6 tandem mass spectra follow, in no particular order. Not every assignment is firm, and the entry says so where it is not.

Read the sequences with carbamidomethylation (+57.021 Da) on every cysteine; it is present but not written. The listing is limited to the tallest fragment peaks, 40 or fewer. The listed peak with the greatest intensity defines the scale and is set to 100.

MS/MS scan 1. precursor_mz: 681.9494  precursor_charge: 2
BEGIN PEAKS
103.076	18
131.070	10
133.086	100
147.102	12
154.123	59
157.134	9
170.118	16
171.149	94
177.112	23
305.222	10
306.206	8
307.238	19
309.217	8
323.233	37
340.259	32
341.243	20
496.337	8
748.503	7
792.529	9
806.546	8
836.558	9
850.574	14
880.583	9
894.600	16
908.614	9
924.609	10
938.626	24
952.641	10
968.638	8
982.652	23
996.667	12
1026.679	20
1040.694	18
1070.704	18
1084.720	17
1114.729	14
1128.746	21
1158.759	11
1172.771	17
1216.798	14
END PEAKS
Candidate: unknown

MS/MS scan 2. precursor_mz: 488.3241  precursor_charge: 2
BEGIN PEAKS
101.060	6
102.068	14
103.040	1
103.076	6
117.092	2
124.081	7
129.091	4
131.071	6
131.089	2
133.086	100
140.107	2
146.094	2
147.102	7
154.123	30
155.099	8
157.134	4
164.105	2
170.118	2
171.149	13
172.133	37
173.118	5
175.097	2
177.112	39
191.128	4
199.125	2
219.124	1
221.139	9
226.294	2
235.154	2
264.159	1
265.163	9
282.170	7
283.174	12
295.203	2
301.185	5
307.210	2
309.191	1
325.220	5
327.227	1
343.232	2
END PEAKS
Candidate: not identified

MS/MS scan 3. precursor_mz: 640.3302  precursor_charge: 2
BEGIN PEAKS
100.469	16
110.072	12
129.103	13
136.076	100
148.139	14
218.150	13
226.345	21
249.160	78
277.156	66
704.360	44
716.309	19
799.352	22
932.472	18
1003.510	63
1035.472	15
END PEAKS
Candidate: YLAEVAAGDDKK (90%)
Modifications: none
Elemental formula: C56H90N14O20
Error: +0.2 ppm
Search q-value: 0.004
From protein: 14-3-3 protein zeta/delta (Ywhaz, P63101)
Protein positions: 128-139
Fragment ions: 129.10 y1-H2O, 136.08 Imm-Y, 249.16 a2, 277.16 b2, 704.36 y7, 932.47 y9, 1003.51 y10

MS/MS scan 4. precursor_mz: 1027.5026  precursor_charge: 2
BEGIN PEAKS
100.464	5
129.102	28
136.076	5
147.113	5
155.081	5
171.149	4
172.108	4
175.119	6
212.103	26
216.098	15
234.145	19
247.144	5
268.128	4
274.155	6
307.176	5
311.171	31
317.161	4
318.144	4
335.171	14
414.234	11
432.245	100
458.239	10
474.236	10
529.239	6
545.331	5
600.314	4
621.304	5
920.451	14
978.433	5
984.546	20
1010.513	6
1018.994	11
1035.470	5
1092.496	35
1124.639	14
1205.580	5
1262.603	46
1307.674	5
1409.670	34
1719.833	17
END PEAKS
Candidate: not identified

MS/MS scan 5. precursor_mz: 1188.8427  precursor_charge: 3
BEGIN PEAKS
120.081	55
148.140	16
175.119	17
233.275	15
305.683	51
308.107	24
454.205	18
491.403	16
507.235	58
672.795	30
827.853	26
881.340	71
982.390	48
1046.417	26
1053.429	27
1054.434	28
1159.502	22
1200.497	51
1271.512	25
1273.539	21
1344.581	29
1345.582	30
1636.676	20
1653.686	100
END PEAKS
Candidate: none found

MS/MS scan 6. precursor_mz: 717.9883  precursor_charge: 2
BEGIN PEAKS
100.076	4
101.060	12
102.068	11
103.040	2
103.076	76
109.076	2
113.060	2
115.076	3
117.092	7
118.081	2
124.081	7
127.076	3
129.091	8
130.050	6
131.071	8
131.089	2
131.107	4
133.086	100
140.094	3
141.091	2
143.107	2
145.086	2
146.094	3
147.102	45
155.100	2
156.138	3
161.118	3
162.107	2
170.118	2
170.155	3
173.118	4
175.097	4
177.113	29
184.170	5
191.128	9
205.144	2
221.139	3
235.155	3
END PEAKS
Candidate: unidentified

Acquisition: The sample was obtained from Mus musculus. The sample: strain: NIH3T3; material: cell lysate; extract: biotinylated 20(S)-hydroxycholesterol probe pulldown. enzyme=trypsin. Fragmented by HCD.